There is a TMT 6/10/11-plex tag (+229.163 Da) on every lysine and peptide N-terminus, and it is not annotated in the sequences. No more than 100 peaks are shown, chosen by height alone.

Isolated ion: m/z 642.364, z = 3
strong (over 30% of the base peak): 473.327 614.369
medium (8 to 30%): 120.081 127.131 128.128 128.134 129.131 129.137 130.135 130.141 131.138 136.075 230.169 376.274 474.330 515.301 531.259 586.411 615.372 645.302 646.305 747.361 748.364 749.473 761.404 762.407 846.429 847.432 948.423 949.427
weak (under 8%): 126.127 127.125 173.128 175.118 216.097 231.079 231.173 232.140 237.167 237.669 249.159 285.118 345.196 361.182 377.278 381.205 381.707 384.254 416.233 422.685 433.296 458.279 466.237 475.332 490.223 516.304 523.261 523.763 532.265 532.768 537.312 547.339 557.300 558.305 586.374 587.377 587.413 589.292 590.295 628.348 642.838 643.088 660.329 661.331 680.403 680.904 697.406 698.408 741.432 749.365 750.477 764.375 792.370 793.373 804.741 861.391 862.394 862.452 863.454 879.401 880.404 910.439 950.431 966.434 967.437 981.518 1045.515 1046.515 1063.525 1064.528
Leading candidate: DIGVM[Oxidation]TNSIYIPK
Confidence in the match: high
PTMs: oxidation on M5
Elemental formula: C81[13C]8H147N17[15N]2O25S
Monoisotopic mass: 1924.0745 Da
Cleavages seen: 11 of 12
Species: Drosophila melanogaster
Measured neutral mass: 1924.070 Da
Residues the ladder does not order: N7-S8
Peak annotations: 126.127 = reporter | 127.125 = reporter | 127.131 = reporter | 128.128 = reporter | 128.134 = reporter | 129.131 = reporter | 129.137 = reporter | 130.135 = reporter | 130.141 = reporter | 131.138 = reporter | 136.075 = imm Y | 216.097 = int. TN | 230.169 = tag ion | 231.173 = tag ion iso1 | 237.167 = y(2) 2+ | 237.669 = y(2) 2+ iso1 | 345.196 = b(1) | 376.274 = y(1) | 377.278 = y(1) iso1 | 458.279 = b(2) | 473.327 = y(2) | 474.330 = y(2) iso1 | 475.332 = y(2) iso2 | 515.301 = b(3) | 516.304 = b(3) iso1 | 586.374 = a(4) | 586.411 = y(3) | 587.377 = a(4) iso1 | 587.413 = y(3) iso1 | 614.369 = b(4) | 615.372 = b(4) iso1 | 697.406 = b(5)-CH4SO | 698.408 = b(5)-CH4SO iso1 | 749.473 = y(4) | 750.477 = y(4) iso1 | 761.404 = b(5) | 762.407 = b(5) iso1 | 862.452 = b(6) | 863.454 = b(6) iso1 | 1045.515 = b(8)-H2O | 1046.515 = b(8)-H2O iso1 | 1063.525 = b(8) | 1064.528 = b(8) iso1

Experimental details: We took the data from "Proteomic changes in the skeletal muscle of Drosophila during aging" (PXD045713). Origin (species): Drosophila melanogaster. Recorded for this sample: run type: fraction series; strain: w1118; material: thorax (skeletal muscle), male; mixed conditions: age 1 week and 8 weeks; fraction: 4. Protease for the digest: trypsin. Spectra were acquired by HCD fragmentation; the instrument was Orbitrap Fusion.